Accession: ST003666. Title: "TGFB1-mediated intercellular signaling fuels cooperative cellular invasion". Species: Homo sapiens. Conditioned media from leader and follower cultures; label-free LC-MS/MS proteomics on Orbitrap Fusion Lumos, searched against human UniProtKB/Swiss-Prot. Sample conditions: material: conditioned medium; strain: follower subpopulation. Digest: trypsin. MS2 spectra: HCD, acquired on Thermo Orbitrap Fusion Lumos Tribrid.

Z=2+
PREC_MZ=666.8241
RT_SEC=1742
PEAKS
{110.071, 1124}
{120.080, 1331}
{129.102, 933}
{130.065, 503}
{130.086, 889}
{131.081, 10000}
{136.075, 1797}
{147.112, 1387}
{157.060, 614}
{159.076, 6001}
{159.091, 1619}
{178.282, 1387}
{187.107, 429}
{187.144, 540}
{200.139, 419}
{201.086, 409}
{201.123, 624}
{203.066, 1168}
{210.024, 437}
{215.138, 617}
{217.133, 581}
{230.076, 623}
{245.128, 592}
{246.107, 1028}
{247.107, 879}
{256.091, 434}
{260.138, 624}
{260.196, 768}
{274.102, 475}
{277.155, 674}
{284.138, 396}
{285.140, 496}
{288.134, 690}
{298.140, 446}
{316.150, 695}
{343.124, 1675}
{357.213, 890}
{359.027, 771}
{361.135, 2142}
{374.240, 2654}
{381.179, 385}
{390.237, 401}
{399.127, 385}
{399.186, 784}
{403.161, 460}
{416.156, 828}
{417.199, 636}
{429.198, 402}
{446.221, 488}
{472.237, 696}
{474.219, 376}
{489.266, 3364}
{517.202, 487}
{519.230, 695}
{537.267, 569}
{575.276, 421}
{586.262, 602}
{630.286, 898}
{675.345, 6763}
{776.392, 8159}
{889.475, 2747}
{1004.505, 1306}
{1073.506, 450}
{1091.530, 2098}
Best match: GSPSEVFEIDPR
Confidence: 0.60
Next best: SSIEYDTYNLK, 0.15
More than one peptide fits the precursor and some of the fragments.
Neutral mass: 1331.634 Da
Annotation under the best match:
120.080 immonium F
537.267 y9-H2O++
776.392 y6
1004.505 y8
1073.506 y9-H2O
1091.530 y9